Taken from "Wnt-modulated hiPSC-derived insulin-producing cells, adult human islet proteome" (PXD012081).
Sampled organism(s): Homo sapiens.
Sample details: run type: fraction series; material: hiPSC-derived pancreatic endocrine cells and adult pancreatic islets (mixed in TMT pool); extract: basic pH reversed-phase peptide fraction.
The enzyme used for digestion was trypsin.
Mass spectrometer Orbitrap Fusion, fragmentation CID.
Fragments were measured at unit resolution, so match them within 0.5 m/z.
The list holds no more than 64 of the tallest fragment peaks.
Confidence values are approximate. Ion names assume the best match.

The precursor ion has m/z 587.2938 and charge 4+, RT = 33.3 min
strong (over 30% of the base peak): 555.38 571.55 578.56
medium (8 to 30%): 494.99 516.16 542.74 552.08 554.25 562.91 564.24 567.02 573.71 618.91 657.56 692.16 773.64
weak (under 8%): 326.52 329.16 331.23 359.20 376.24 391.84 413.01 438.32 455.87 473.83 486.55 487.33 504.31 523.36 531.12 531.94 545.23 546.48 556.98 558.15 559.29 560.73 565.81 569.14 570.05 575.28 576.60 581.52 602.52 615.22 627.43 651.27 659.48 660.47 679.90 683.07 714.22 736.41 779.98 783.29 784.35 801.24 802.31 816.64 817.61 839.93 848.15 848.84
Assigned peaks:
376.24 y1 +K[+229.1629]
504.31 y2 +Q
651.27 y3 +M[+15.9949]
494.99 y6(2+) +ISH
692.16 y9(2+) +EQH
773.64 y10(2+) +Y
516.16 y10(3+)
564.24 y12(3+) +GS
331.23 b1 +[+229.1629]-T
657.56 b4 or b15(3+)
Assignment: [+229.1629]-TPNDGSYEQHISHM[+15.9949]QK[+229.1629] (confidence 99%)
Mods: a TMT 6/10/11-plex tag on the N-terminus, oxidation on M14 and a TMT 6/10/11-plex tag on K16 | Monoisotopic mass: 2345.1476 Da | Bonds covered: 8 of 15 | Protein: C2 domain-containing protein 5 (C2CD5, Q86YS7) | Location: 601-616 | Protein's organism: Homo sapiens | Measured neutral mass: 2345.146 Da | Stretches of unproven order: P2-D4, G5-S6, E8-H10, I11-H13